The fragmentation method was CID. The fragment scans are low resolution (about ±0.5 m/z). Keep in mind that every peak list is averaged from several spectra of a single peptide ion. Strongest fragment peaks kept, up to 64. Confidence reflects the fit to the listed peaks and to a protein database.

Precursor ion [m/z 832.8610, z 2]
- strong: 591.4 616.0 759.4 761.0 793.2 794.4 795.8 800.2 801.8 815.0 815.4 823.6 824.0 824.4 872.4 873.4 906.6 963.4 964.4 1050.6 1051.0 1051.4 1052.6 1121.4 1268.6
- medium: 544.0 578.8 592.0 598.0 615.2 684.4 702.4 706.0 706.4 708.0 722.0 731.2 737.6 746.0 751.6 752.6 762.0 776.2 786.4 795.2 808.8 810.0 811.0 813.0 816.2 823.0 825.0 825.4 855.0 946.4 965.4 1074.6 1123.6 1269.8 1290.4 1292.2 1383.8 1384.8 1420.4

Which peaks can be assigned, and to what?
- y5, 591.4
- y6 +D, 706.4
- y7 +S, 793.2
- y8 +L, 906.6
- y9 +G, 963.4
- y10 +S, 1050.6
- y11 +A, 1121.4
- y12 +F, 1268.6
- y13 +D, 1383.8
- y14++ +H, 761.0
- b5, 544.0
- b6 +A, 615.2
- b7 +S, 702.4
- b8 +G, 759.4
- b9 +L, 872.4
- b11 +SD, 1074.6
- b13 +SE, 1290.4
- b15++ +EA, 746.0
- y9-NH3, 946.4
- b7-H2O, 684.4
- precursor-H2O++, 823.6
- y13 isotope, 1384.8

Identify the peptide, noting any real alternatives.
GSHDFASGLSDSEEAR (confidence 99%)

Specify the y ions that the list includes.
y5, y6, y7, y8, y9, y10, y11, y12, y13 and y14.

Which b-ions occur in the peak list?
b5, b6, b7, b8, b9, b11, b13 and b15.

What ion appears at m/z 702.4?
The peak at m/z 702.4 is the ion b7, which here means the first 7 residues (GSHDFAS), charge 1+.